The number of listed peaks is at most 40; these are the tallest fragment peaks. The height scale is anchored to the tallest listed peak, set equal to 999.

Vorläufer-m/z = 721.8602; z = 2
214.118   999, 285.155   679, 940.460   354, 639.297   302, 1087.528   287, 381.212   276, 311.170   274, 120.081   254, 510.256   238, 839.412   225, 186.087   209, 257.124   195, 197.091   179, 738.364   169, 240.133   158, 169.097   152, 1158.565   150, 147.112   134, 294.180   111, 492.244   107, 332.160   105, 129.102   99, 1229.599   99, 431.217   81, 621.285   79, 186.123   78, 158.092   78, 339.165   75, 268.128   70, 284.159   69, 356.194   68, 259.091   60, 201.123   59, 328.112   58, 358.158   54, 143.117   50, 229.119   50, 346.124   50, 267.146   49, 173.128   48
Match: VNAAFTTVEESFK
ID confidence: 0.99
Modifications: none; Calculated monoisotopic mass: 1441.7089 Da; Intensity explained: 87%; Bond coverage: 11 of 12
Peaks accounted for:
- y1, 147.112
- y2, 294.180
- y3, 381.212
- y4, 510.256
- y5, 639.297
- y6, 738.364
- y7, 839.412
- y8, 940.460
- y9, 1087.528
- y10, 1158.565
- y11, 1229.599
- b2, 214.118
- b3, 285.155
- b4, 356.194
- y1-H2O, 129.102
- y4-H2O, 492.244
- y5-H2O, 621.285
- b2-NH3, 197.091
- b3-H2O, 267.146
- b3-NH3, 268.128
- b4-NH3, 339.165
- a2, 186.123
- int. NA-CO, 158.092
- int. TV-CO, 173.128
- int. NA, 186.087
- int. TV, 201.123
- int. VE, 229.119
- int. NAA, 257.124
- int. EE, 259.091
- int. EES-H2O, 328.112
- int. EES, 346.124
- int. VEE, 358.158
- imm F, 120.081

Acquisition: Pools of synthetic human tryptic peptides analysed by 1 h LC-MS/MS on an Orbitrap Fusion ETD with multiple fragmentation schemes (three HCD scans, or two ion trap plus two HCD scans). The sample: run type: standard. Tandem mass spectra were obtained by HCD. The peptides are synthetic standards.